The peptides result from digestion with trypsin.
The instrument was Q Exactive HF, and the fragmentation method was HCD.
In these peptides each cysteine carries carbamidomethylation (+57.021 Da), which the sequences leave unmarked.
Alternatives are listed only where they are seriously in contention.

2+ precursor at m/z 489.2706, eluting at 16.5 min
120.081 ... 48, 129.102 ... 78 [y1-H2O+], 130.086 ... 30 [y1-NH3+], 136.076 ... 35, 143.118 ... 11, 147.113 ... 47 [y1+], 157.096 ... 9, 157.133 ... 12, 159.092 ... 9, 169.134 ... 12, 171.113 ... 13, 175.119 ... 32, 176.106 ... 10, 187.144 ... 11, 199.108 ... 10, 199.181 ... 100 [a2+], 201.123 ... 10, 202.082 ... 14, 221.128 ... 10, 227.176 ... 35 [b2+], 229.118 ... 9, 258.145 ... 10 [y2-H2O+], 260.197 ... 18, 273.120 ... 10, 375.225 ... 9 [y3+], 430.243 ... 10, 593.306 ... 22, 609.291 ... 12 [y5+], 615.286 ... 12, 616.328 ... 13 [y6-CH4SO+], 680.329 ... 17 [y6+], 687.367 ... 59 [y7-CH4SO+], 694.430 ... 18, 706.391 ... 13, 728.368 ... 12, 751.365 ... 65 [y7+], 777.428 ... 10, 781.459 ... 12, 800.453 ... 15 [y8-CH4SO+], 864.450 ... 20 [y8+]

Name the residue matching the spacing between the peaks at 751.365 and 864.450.
The two peaks differ by 113.085; this matches leucine or isoleucine (L/I), residue mass 113.084.

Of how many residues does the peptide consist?
It has 9 residues.

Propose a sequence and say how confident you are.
{"ILAASM(+15.99)VEK": "99%"}